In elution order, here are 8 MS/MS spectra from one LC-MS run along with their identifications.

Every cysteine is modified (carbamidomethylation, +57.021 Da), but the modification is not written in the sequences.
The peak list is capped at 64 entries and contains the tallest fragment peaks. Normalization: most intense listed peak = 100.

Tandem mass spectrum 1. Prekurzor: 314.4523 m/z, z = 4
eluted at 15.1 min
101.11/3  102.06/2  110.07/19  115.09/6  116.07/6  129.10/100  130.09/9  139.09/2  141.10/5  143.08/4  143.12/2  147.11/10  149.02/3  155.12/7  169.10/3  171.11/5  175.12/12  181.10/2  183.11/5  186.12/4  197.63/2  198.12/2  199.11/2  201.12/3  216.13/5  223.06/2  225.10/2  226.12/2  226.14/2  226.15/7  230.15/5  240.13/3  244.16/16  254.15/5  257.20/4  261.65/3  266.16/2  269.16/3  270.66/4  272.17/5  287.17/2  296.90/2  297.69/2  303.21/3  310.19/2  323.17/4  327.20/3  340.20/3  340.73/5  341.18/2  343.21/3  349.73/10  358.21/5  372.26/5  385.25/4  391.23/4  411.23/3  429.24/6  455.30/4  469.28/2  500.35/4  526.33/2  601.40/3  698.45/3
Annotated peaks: [(147.11, "y1 +K"), (244.16, "y2 +P"), (372.26, "y3 +K"), (500.35, "y4 +K"), (601.40, "y5 +T"), (698.45, "y6 +P"), (349.73, "y6++"), (385.25, "y7++ +A"), (358.21, "b4"), (129.10, "y1-H2O"), (130.09, "y1-NH3"), (226.15, "y2-H2O"), (340.73, "y6-H2O++"), (183.11, "b2-NH3"), (254.15, "b3-NH3"), (340.20, "b4-H2O"), (341.18, "b4-NH3"), (469.28, "b5-NH3"), (270.66, "b6-NH3++"), (101.11, "a1"), (310.19, "p-NH3++++"), (269.16, "int ASK-H2O"), (287.17, "int ASK"), (327.20, "int PTK"), (455.30, "int PTKK")]
Possible sequences:
  KAASKAPTKKPK, 99%
Mods: none | Calculated monoisotopic mass: 1253.7820 Da | Matched intensity: 59% | Backbone bonds with an ion: 8 of 11 | Source protein: Histone H1.0 (H1-0, P07305) | Protein positions: 128-139 | Measured neutral mass: 1253.780 Da

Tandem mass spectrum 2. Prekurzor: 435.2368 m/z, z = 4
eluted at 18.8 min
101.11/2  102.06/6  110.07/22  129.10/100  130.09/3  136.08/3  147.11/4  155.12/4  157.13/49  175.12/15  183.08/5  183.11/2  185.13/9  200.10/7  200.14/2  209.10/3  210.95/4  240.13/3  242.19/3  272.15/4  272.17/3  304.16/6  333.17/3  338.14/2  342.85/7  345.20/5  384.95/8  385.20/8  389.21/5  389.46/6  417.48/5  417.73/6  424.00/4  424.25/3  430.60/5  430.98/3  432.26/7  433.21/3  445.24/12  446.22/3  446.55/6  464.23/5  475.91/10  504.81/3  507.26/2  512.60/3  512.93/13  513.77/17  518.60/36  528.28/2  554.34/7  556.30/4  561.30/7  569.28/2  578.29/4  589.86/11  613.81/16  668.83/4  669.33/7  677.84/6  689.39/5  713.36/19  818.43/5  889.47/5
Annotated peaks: [(175.12, "y1 +R"), (304.16, "y2 +E"), (432.26, "y3 +K"), (561.30, "y4 +E"), (689.39, "y5 +K"), (345.20, "y5++"), (818.43, "y6 +E"), (889.47, "y7 +A"), (445.24, "y7++"), (513.77, "y8++ +H"), (342.85, "y8+++"), (578.29, "y9++ +E"), (613.81, "y10++ +A"), (677.84, "y11++ +Q"), (713.36, "y12++ +A"), (475.91, "y12+++"), (518.60, "y13+++ +K"), (389.21, "y13++++"), (556.30, "y14+++ +L"), (417.48, "y14++++"), (185.13, "b2 +AL"), (272.15, "y4-H2O++"), (569.28, "y9-H2O++"), (668.83, "y11-H2O++"), (669.33, "y11-NH3++"), (157.13, "a2"), (430.98, "p-NH3++++"), (200.10, "int AQ"), (200.14, "int KA"), (209.10, "int HA"), (242.19, "int LK"), (338.14, "int AEH"), (101.11, "K immonium"), (102.06, "E immonium"), (110.07, "H immonium"), (389.46, "y13++++ M+1"), (417.73, "y14++++ M+1")]
Possible sequences:
  ALKAQAEHAEKEKER, 99%
Mods: none | Calculated monoisotopic mass: 1736.9169 Da | Matched intensity: 60% | Backbone bonds with an ion: 14 of 14 | Source protein: Bromodomain-containing protein 4 (BRD4, O60885) | Protein positions: 1240-1254 | Measured neutral mass: 1736.918 Da

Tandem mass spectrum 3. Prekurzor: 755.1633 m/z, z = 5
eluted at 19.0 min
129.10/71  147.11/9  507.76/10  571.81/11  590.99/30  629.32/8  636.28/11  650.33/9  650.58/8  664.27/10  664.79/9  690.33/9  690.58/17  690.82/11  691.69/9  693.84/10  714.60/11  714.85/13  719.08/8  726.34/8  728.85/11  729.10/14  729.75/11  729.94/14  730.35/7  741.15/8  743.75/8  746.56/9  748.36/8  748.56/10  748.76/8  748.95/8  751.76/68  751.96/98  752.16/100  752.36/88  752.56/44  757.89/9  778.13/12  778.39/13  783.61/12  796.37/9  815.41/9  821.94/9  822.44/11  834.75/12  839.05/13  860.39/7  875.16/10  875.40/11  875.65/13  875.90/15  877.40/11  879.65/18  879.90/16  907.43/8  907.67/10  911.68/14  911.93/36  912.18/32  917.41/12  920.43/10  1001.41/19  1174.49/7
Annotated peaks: [(147.11, "y1 +K"), (664.27, "y5"), (860.39, "y7 +PV"), (917.41, "y8 +G"), (1174.49, "y10 +PC"), (636.28, "y11++ +P"), (664.79, "y12++ +G"), (1001.41, "y18++"), (839.05, "y22+++"), (877.40, "y23+++ +D"), (129.10, "b2++ +KK"), (507.76, "b8++"), (571.81, "b9++ +K"), (629.32, "b10++ +D"), (693.84, "b11++ +E"), (757.89, "b12++ +K"), (821.94, "b13++ +K"), (590.99, "b14+++ +K"), (815.41, "b20+++"), (751.76, "p-NH3^5"), (751.96, "p-NH3^5 M+1"), (752.16, "p-NH3^5 M+2"), (752.36, "p-NH3^5 M+3"), (822.44, "b13++ M+1")]
Possible sequences:
  KKQQEKEDKDEKKKGEDEDKGPPCGPVNCNEK, 90%
Mods: only the fixed ones | Calculated monoisotopic mass: 3770.7840 Da | Matched intensity: 55% | Backbone bonds with an ion: 15 of 31 | Source protein: Proteasome activator complex subunit 1 (PSME1, Q06323) | Protein positions: 78-109 | Measured neutral mass: 3770.780 Da

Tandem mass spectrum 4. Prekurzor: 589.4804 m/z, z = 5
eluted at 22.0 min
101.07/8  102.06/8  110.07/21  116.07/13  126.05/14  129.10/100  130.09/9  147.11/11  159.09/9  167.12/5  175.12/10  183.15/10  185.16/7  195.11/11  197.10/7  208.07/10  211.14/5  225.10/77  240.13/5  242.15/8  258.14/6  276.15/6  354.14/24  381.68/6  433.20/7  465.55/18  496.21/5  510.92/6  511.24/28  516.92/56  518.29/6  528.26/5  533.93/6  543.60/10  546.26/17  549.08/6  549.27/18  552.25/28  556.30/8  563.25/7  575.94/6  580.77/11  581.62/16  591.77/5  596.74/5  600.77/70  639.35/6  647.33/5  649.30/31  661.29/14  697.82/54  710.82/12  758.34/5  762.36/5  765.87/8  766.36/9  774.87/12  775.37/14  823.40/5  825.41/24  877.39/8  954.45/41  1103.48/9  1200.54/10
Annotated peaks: [(147.11, "y1 +K"), (276.15, "y2 +E"), (518.29, "y4 +NK"), (647.33, "y5 +E"), (762.36, "y6 +D"), (381.68, "y6++"), (877.39, "y7 +D"), (1103.48, "y9 +PE"), (552.25, "y9++"), (1200.54, "y10 +P"), (600.77, "y10++"), (649.30, "y11++ +P"), (433.20, "y11+++"), (697.82, "y12++ +P"), (465.55, "y12+++"), (774.87, "b12++"), (516.92, "b12+++"), (823.40, "b13++ +P"), (549.27, "b13+++"), (581.62, "b14+++ +P"), (129.10, "y1-H2O"), (130.09, "y1-NH3"), (258.14, "y2-H2O"), (591.77, "y10-H2O++"), (211.14, "b2-NH3"), (765.87, "b12-H2O++"), (766.36, "b12-NH3++"), (167.12, "int PP-CO"), (195.11, "int PP"), (242.15, "int IQ"), (496.21, "int HKDD"), (101.07, "Q immonium"), (102.06, "E immonium"), (110.07, "H immonium"), (159.09, "W immonium"), (775.37, "b12++ M+1")]
Possible sequences:
  KVIQWCTHHKDDPPPPEDDENKEK picked at isotope +1, 90%
Mods: only the fixed ones | Calculated monoisotopic mass: 2941.3665 Da | Matched intensity: 61% | Backbone bonds with an ion: 10 of 23 | Source protein: S-phase kinase-associated protein 1 (SKP1, P63208) | Protein positions: 57-80 | Measured neutral mass: 2942.366 Da (M+1 peak)

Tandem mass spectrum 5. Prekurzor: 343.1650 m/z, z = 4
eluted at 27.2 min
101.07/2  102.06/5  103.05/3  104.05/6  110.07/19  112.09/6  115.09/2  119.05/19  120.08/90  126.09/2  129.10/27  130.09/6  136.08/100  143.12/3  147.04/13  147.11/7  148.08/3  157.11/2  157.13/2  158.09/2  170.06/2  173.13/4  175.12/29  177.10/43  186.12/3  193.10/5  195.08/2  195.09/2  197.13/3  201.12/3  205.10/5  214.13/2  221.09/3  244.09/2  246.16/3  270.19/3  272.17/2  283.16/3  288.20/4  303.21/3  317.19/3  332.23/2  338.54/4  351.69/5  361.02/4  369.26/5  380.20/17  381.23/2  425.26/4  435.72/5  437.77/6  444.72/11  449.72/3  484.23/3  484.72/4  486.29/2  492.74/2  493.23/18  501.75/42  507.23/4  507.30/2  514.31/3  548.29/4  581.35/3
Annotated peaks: [(175.12, "y1 +R"), (283.16, "y4++ +SFR"), (351.69, "y5++ +H"), (380.20, "y6++ +G"), (444.72, "y7++ +E"), (501.75, "y8++ +N"), (221.09, "b2 +YG"), (157.11, "y1-H2O"), (158.09, "y1-NH3"), (548.29, "y4-NH3"), (435.72, "y7-H2O++"), (492.74, "y8-H2O++"), (493.23, "y8-NH3++"), (193.10, "a2"), (177.10, "int GF-CO"), (195.09, "int GH"), (205.10, "int GF"), (244.09, "int NE"), (102.06, "E immonium"), (110.07, "H immonium"), (112.09, "R-NH3 immonium"), (120.08, "F immonium"), (136.08, "Y immonium")]
Possible sequences:
  YGFNEGHSFRR, 99%
Mods: none | Calculated monoisotopic mass: 1368.6323 Da | Matched intensity: 70% | Backbone bonds with an ion: 7 of 10 | Source protein: Large ribosomal subunit protein uL15m (MRPL15, Q9P015) | Protein positions: 81-91 | Measured neutral mass: 1368.631 Da

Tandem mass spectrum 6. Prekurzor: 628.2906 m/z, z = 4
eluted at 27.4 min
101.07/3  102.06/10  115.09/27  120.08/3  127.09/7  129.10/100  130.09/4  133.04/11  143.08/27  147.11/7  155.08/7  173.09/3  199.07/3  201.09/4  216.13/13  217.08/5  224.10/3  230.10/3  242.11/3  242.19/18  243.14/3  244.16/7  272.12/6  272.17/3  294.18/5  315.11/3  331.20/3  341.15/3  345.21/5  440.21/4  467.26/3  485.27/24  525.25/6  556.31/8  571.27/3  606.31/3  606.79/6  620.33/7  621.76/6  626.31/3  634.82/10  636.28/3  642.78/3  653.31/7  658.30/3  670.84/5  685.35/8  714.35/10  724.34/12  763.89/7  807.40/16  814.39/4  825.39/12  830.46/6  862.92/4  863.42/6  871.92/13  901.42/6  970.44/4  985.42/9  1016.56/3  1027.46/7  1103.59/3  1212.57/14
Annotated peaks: [(147.11, "y1 +K"), (294.18, "y2 +F"), (525.25, "y4 +CA"), (653.31, "y5 +Q"), (724.34, "y6 +A"), (825.39, "y7 +T"), (985.42, "y8 +C"), (621.76, "y10++ +PC"), (242.19, "b2 +LK"), (606.31, "b11++"), (634.82, "b12++ +G"), (129.10, "y1-H2O"), (130.09, "y1-NH3"), (636.28, "y5-NH3"), (626.31, "b12-NH3++"), (101.07, "Q immonium"), (120.08, "F immonium"), (133.04, "C(cam) immonium")]
Possible sequences:
  LKPGKQCSPSQGPCCTAQCAFK, 90%
Mods: only the fixed ones | Calculated monoisotopic mass: 2509.1334 Da | Matched intensity: 41% | Backbone bonds with an ion: 10 of 21 | Source protein: Disintegrin and metalloproteinase domain-containing protein 10 (ADAM10, O14672) | Protein positions: 497-518 | Measured neutral mass: 2509.133 Da

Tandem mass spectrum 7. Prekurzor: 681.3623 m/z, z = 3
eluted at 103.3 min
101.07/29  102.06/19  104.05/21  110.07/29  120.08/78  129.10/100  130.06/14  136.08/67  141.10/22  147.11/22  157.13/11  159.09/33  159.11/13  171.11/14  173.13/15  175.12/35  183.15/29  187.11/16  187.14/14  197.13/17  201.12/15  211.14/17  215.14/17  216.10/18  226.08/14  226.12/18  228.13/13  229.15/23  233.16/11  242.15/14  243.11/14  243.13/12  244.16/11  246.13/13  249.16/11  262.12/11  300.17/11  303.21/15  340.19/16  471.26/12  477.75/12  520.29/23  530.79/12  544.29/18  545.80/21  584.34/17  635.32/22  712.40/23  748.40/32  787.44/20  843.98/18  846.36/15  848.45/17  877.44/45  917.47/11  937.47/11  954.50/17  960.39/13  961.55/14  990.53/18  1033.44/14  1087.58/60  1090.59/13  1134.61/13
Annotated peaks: [(175.12, "y1 +R"), (520.29, "y4 +TML"), (635.32, "y5 +D"), (748.40, "y6 +L"), (877.44, "y7 +E"), (990.53, "y8 +L"), (1087.58, "y9 +P"), (544.29, "y9++"), (471.26, "b4"), (584.34, "b5 +L"), (712.40, "b6 +Q"), (954.50, "b8 +NQ"), (477.75, "b8++"), (211.14, "b2-NH3"), (937.47, "b8-NH3"), (340.19, "int PLE"), (101.07, "Q immonium"), (102.06, "E immonium"), (104.05, "M immonium")]
Possible sequences:
  KVNELQNQPLELDTMLR picked at isotope +1, 90%
Mods: none | Calculated monoisotopic mass: 2040.0674 Da | Matched intensity: 33% | Backbone bonds with an ion: 10 of 16 | Source protein: Nesprin-2 (SYNE2, Q8WXH0) | Protein positions: 2435-2451 | Measured neutral mass: 2041.065 Da (M+1 peak)

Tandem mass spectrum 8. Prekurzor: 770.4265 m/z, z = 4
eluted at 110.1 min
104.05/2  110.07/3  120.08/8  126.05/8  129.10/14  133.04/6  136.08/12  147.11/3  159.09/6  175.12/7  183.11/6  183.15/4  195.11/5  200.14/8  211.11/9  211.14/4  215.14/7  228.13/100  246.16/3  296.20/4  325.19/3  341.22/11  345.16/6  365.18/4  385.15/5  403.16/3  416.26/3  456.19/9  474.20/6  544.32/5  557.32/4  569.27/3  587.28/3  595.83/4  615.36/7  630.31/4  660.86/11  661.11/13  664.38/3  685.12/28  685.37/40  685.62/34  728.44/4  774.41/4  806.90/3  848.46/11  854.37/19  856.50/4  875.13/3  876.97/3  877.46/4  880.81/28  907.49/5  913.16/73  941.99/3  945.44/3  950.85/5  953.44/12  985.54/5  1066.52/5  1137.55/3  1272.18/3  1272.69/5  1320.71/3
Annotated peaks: [(175.12, "y1 +R"), (246.16, "y2 +A"), (416.26, "y4 +AV"), (544.32, "y5 +Q"), (615.36, "y6 +A"), (728.44, "y7 +L"), (856.50, "y8 +Q"), (985.54, "y9 +E"), (557.32, "y10++ +K"), (774.41, "y14++"), (1272.18, "y23++"), (848.46, "y23+++"), (1320.71, "y24++ +P"), (880.81, "y24+++"), (913.16, "y25+++ +P"), (685.12, "y25++++"), (950.85, "y26+++ +I"), (228.13, "b2 +IN"), (341.22, "b3 +I"), (211.11, "b2-NH3"), (200.14, "a2"), (183.15, "int IP-CO"), (195.11, "int PP"), (211.14, "int IP"), (325.19, "int NIP"), (120.08, "F immonium"), (685.37, "y25++++ M+1"), (685.62, "y25++++ M+2"), (1272.69, "y23++ M+1")]
Possible sequences:
  INIPPPSVNRTEIVFTGEKEQLAQAVAR picked at isotope +1, 90%
Mods: none | Calculated monoisotopic mass: 3076.6669 Da | Matched intensity: 67% | Backbone bonds with an ion: 14 of 27 | Source protein: Vigilin (HDLBP, Q00341) | Protein positions: 256-283 | Measured neutral mass: 3077.677 Da (M+1 peak)

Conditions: Sample from Homo sapiens. The sample was digested using trypsin. Fragmentation was carried out by HCD.